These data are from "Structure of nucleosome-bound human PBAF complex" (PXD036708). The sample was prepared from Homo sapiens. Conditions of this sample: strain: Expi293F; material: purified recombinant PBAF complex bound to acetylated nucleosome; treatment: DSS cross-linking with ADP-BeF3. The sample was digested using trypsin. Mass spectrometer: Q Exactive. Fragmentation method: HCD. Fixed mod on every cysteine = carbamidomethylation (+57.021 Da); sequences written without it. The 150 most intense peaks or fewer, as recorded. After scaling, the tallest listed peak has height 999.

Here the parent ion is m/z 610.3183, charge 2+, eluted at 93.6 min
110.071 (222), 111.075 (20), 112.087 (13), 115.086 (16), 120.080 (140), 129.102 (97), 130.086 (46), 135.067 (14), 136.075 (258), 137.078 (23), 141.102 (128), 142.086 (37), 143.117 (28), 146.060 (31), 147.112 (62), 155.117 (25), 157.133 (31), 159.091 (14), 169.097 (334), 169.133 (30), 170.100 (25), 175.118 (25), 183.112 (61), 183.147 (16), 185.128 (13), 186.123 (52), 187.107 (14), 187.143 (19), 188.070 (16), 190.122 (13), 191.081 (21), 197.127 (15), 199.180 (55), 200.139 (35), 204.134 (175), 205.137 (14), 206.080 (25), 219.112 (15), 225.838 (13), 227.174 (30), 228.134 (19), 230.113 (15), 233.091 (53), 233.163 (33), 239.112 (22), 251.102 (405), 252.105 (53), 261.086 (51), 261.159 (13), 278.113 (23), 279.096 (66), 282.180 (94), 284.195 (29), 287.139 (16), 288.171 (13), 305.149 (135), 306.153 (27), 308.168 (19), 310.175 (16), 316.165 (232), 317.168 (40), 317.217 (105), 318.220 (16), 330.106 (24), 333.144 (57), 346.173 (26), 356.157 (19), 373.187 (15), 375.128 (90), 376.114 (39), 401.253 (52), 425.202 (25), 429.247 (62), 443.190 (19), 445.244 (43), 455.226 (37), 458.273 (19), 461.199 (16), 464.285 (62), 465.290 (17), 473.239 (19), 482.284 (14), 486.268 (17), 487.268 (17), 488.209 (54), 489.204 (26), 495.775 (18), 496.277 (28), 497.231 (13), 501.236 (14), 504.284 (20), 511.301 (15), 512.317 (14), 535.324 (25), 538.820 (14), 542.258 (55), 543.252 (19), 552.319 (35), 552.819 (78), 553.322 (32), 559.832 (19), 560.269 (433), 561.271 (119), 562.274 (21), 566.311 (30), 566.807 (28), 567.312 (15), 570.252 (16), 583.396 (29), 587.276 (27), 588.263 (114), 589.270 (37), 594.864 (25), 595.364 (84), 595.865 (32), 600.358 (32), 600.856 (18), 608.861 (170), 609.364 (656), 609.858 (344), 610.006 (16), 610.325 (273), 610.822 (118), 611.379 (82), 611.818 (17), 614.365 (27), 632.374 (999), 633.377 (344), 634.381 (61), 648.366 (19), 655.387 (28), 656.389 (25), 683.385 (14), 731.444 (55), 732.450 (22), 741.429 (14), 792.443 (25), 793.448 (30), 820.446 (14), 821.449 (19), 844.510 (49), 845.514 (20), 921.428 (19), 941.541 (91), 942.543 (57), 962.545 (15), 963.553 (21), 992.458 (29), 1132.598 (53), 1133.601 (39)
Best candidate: DYN[Ammonia-loss]LVPAFLGK
Probability correct: 70%
Precursor neutral mass: 1218.622 Da
Peak annotations:
- immonium F, 120.08
- y1-H2O, 129.10
- y1-NH3, 130.09
- immonium Y, 136.08
- immonium Y M+1, 137.08
- int PA-CO, 141.10
- y1, 147.11
- int PA, 169.10
- int VP-CO, 169.13
- int PA M+1, 170.10
- y2-H2O, 186.12
- y2-NH3, 187.11
- int VP, 197.13
- y2, 204.13
- y2 M+1, 205.14
- int AF, 219.11
- int FL-CO, 233.16
- a2, 251.10
- a2 M+1, 252.11
- b2-H2O, 261.09
- int FL, 261.16
- b2, 279.10
- int N[Ammonia-loss]LV, 310.18
- int PAF, 316.17
- int PAF M+1, 317.17
- y3, 317.22
- y3 M+1, 318.22
- b3, 376.11
- int PAFL, 429.25
- y4, 464.29
- y4 M+1, 465.29
- int YN[Ammonia-loss]LV, 473.24
- int PAFLG, 486.27
- y5, 535.32
- a5, 560.27
- a5 M+1, 561.27
- a5 M+2, 562.27
- b5-H2O, 570.25
- b5, 588.26
- b5 M+1, 589.27
- y6, 632.37
- y6 M+1, 633.38
- y6 M+2, 634.38
- y7, 731.44
- y7 M+1, 732.45
- y9, 941.54
- y9 M+1, 942.54